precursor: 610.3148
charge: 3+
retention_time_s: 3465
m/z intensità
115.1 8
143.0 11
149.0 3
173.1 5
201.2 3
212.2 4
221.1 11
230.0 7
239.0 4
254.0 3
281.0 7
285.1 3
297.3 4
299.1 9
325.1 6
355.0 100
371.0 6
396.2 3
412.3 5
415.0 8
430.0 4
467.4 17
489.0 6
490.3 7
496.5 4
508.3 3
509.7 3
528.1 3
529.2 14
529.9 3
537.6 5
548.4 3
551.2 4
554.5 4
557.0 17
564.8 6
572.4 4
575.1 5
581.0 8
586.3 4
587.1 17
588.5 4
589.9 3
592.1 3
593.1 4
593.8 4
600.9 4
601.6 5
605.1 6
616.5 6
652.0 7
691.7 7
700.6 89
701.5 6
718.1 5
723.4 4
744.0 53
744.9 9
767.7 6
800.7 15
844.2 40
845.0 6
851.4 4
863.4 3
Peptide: AASLSPAAATHQSQIYGR (prob. 0.99)
Modified residues: none; Theoretical neutral mass: 1827.9228 Da; Precursor mass error: -0.1 ppm; Intensity explained: 44%; Backbone bonds with an ion: 8 of 17; Taxon: Mus musculus
Identified fragments: {"508.3": "y4+", "723.4": "y6+", "851.4": "y7+", "700.6": "y13++", "467.4": "y13+++", "744.0": "y14++", "800.7": "y15++", "844.2": "y16++", "587.1": "y17+++", "143.0": "b2+", "230.0": "b3+", "557.0": "y16-H2O+++", "115.1": "a2+"}

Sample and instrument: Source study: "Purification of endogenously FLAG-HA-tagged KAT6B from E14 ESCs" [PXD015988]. The material is from Mus musculus. The sample: strain: E14 embryonic stem cells; material: nuclear extract; genotype: endogenous N-terminal FLAG-HA-tagged Kat6b; treatment: FLAG affinity purification, bait KAT6B; extract: anti-FLAG pull-down eluate, in-gel trypsin digest. Digested with trypsin. Instrument: Orbitrap Fusion Lumos; fragmentation: HCD. Fragments were measured at unit resolution, so match them within 0.5 m/z.